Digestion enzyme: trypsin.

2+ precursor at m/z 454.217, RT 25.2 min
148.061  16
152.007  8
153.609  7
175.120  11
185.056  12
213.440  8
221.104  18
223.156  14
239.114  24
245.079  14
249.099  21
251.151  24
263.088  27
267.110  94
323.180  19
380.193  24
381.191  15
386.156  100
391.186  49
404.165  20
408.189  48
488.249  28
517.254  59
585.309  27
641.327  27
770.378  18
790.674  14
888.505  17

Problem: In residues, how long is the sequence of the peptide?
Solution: Its length is 7 residues.

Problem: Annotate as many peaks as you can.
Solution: {"y1+": 148.061, "y2+": 263.088, "y3+": 391.186, "y5+": 641.327, "y6+": 770.378, "b2+": 267.110, "b3+": 404.165, "b4+": 517.254, "b5++": 323.180, "y2-H2O+": 245.079, "b2-H2O+": 249.099, "b3-H2O+": 386.156, "a2+": 239.114, "internal HI-CO": 223.156, "internal HI": 251.151, "internal EHI": 380.193}

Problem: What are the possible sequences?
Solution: HEHIKDE, probability 0.99

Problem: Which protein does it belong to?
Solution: Universal stress protein PHOS32 (PHOS32, Q8VYN9), residues 236 to 242 (other genes whose proteins hold it: 1).

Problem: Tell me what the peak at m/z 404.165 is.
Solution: That's b3+ at m/z 404.165, in other words the first 3 residues (HEH), charge 1+.

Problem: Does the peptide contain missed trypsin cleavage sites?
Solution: The sequence shows 1: after K5.